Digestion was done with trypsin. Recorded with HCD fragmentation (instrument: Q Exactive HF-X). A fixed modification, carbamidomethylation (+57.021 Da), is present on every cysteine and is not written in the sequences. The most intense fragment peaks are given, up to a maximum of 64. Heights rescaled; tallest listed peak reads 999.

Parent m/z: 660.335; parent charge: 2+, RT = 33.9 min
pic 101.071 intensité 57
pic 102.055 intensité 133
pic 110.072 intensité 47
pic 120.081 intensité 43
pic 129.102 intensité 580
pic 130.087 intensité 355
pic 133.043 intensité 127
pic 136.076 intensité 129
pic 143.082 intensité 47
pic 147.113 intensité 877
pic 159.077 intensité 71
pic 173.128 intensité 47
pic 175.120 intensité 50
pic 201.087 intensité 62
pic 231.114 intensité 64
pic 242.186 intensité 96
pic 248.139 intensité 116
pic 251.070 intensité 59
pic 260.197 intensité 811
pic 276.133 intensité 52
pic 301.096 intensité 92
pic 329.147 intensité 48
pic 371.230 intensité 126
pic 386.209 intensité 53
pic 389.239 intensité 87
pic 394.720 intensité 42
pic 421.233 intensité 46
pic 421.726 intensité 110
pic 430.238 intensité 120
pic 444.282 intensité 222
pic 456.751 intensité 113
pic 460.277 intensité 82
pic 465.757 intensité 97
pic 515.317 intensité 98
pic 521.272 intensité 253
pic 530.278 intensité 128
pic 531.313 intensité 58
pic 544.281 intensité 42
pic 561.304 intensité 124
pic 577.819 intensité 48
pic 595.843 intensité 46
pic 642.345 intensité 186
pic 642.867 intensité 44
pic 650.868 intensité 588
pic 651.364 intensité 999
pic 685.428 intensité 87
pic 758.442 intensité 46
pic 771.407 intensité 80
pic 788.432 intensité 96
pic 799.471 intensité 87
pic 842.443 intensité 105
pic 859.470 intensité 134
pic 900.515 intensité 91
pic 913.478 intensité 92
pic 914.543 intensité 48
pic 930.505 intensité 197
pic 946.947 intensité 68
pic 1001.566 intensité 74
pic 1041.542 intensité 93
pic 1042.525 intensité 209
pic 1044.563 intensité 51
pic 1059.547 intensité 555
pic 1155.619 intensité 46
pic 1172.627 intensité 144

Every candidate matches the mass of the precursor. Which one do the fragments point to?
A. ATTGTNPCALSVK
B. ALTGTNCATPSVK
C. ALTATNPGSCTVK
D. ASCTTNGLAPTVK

D

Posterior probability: 0.99
Peaks accounted for: 129.102 y1-H2O, 130.087 y1-NH3, 133.043 immonium C(cam), 147.113 y1, 159.077 b2, 301.096 b3-H2O, 444.282 y4, 515.317 y5, 685.428 y7, 799.471 y8, 900.515 y9, 1001.566 y10